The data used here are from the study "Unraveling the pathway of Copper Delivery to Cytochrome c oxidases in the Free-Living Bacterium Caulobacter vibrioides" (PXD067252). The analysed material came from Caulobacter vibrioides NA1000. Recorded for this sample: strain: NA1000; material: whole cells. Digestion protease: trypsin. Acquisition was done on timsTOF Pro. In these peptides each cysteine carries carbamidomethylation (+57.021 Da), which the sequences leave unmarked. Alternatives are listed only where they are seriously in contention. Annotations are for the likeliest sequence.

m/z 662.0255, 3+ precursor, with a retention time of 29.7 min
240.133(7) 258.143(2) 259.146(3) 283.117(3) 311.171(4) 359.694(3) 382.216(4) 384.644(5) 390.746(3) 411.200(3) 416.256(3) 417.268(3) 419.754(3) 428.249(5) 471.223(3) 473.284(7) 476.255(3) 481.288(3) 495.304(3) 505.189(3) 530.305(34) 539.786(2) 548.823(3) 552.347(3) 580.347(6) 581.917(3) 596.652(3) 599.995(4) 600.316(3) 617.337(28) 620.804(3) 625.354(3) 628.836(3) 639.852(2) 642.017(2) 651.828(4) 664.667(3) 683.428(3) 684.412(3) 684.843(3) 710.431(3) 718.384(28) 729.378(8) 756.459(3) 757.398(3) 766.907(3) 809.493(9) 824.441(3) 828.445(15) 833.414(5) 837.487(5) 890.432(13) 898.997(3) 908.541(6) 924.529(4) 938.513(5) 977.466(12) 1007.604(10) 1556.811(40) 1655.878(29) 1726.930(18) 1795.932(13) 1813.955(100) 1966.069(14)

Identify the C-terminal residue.
Arginine, written R.

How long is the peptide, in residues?
22 residues.

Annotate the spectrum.
b3-H2O (240.13) | b3 (258.14) | b4-H2O (311.17) | y8²⁺ (359.69) | b8²⁺ (390.75) | y4 (416.26) | b5 (428.25) | y5 (473.28) | b11-H2O²⁺ (495.30) | y6 (530.31) | y7-NH3 (600.32) | y7 (617.34) | b7 (683.43) | y8 (718.38) | y16²⁺ (729.38) | y18²⁺ (828.45) | y9 (833.41) | y10 (890.43) | b10 (908.54) | y11 (977.47) | b11 (1007.60) | y17 (1556.81) | y18 (1655.88) | y19 (1726.93) | y20-H2O (1795.93) | y20 (1813.96)

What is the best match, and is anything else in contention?
GISAVVRPAGVSGDTSGGGLAR (confidence 99%)

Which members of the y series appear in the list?
y4, y5, y6, y7, y8, y9, y10, y11, y16, y17, y18, y19 and y20.